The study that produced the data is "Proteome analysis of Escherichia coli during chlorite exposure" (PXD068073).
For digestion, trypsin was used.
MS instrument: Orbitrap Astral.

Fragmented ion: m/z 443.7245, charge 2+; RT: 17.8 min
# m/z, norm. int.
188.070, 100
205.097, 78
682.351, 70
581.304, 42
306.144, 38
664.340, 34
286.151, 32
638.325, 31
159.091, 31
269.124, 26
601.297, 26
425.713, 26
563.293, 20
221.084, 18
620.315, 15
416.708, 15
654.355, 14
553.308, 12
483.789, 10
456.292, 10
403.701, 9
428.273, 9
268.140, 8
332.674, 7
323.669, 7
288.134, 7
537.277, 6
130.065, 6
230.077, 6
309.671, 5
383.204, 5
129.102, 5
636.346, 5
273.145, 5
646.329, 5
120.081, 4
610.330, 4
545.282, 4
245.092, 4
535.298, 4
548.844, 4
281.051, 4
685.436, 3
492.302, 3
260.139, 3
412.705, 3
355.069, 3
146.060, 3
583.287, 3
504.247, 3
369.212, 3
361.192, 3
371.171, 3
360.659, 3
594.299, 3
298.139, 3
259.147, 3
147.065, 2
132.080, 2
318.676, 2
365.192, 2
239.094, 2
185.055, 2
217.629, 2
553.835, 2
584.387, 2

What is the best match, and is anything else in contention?
* ERPPTTW: probable, 90%

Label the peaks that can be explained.
immonium W 159.091; y1 205.097; b2-H2O 268.140; b2-NH3 269.124; b2 286.151; y2-H2O 288.134; y2 306.144; b6-H2O^2 332.674; b3-H2O 365.192; b3 383.204; y4 504.247; a5 553.308; b5-H2O 563.293; b5 581.304; y5-H2O 583.287; y5 601.297; a6 654.355; b6-H2O 664.340; b6 682.351

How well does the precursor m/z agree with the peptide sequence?
The m/z calculates to 443.7245, so the error is 0.0 ppm.

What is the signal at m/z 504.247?
That peak, m/z 504.247, is y4: the last 4 residues (PTTW), charge 1+.

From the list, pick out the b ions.
b2, b3, b5 and b6.